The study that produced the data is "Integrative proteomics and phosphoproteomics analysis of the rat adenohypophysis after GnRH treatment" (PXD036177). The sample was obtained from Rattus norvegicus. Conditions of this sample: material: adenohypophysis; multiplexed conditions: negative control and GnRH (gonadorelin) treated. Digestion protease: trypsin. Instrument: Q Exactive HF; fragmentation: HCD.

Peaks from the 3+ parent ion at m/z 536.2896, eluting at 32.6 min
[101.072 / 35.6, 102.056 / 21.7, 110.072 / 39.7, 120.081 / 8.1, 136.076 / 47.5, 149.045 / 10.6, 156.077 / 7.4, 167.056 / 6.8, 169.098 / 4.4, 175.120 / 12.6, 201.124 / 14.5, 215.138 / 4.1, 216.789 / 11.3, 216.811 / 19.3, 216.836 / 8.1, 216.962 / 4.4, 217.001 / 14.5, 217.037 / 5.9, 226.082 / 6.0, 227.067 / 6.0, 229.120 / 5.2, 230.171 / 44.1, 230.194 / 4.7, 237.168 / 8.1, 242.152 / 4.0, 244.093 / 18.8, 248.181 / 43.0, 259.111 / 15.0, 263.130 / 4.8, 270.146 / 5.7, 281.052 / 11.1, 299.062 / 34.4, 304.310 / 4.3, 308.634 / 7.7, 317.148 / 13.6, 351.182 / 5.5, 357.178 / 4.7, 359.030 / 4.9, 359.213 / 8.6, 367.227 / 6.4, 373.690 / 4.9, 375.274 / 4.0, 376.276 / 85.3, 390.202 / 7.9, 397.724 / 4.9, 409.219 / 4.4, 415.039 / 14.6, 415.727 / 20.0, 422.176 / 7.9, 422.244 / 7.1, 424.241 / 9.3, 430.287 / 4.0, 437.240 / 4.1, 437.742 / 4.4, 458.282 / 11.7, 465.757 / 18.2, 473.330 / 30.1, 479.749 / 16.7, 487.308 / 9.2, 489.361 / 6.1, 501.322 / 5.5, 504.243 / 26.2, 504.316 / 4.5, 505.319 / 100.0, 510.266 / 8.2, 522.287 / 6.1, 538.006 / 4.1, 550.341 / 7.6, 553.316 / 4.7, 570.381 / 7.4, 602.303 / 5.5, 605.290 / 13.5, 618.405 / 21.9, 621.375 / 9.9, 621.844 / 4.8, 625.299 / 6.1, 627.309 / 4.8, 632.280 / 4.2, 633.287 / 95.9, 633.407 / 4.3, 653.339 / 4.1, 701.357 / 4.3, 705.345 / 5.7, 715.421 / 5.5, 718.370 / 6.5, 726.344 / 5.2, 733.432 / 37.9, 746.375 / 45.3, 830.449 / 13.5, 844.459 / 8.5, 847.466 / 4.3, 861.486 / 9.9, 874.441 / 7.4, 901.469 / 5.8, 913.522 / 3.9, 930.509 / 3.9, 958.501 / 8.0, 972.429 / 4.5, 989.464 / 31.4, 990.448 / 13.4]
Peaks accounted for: y1 = 376.276 | y2 = 505.319 | y3 = 618.405 | y4 = 733.432 | y5 = 861.486 | b1 = 390.202 | b2 = 504.243 | b3 = 633.287 | b4 = 746.375 | b5 = 874.441 | b6 = 989.464 | y2-H2O = 487.308 | y4-H2O = 715.421 | y5-NH3 = 844.459 | y5-H2O++ = 422.244 | b6-NH3 = 972.429 | a3 = 605.290 | internal NEL = 357.178 | imm. Q = 101.072 | imm. E = 102.056 | tag ion = 230.171
Top candidate: (tmt)-C(cam)NELQDIEK(tmt)
Match confidence: 99%
Elemental formula: C62[13C]8H117N15[15N]2O23S; Calculated monoisotopic mass: 1605.8438 Da; Precursor mass error: +2.0 ppm; Intensity explained: 45%; Neutral mass: 1605.847 Da; Order not fixed by the main ion series: none
Apparently also in the isolation window: (tmt)-HEMPPHIYAITDTAYR, charge 4, m/z 536.78; its peaks: y1 = 175.120 | y3 = 409.219 | y4 = 510.266 | y5 = 625.299 | y6 = 726.344